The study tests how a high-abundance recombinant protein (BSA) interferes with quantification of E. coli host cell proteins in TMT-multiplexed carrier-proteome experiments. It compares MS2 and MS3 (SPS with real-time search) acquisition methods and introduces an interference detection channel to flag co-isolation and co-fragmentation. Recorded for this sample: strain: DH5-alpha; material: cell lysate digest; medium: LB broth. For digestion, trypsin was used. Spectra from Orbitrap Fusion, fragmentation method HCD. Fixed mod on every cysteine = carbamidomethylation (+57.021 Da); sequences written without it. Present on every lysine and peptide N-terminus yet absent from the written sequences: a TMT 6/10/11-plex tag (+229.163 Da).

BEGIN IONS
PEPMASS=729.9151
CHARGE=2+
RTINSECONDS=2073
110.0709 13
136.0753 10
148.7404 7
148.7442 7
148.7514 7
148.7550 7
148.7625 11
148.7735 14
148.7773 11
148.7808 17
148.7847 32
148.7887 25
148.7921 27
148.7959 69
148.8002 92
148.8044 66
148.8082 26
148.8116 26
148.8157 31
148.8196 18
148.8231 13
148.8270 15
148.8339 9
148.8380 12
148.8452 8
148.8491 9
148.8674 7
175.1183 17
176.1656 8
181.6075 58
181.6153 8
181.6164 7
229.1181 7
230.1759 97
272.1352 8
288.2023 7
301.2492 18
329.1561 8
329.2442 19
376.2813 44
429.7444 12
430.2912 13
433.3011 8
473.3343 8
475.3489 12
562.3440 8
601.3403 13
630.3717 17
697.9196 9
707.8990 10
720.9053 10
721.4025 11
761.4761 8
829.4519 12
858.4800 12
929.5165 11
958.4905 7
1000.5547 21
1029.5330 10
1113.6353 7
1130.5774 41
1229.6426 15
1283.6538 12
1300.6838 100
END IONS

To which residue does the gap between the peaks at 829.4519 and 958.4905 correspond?
Difference 129.0386, in line with glutamate (E) (residue mass 129.0426).

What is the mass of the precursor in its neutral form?
1457.816 Da, calculated as (m/z − 1.00728) × 2.

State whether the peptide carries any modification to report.
Modifications to report: none.

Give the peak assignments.
y1 +R = 175.1183, y6 = 601.3403, y8 +VE = 829.4519, y9 +E = 958.4905, y10 +A = 1029.5330, y11 +T = 1130.5774, b1 +V = 329.2442, b2 +T = 430.2912, b4 +AE = 630.3717, b6 +VE = 858.4800, b7 +A = 929.5165, b8 +A = 1000.5547, b9 +L = 1113.6353, y2-NH3 = 272.1352, y3-NH3 = 329.1561, a1 = 301.2492, a3 = 473.3343, p-H2O^2 = 720.9053, p-NH3^2 = 721.4025

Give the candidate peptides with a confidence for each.
1. VTAEVEAALGNR - confident, 99%

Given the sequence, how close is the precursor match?
The calculated m/z equals 729.9093; accordingly, the error equals +7.9 ppm.

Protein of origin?
Phosphoglucosamine mutase (glmM, P31120), residues 394 to 405.

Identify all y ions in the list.
y1, y6, y8, y9, y10 and y11.

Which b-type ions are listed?
b1, b2, b4, b6, b7, b8 and b9.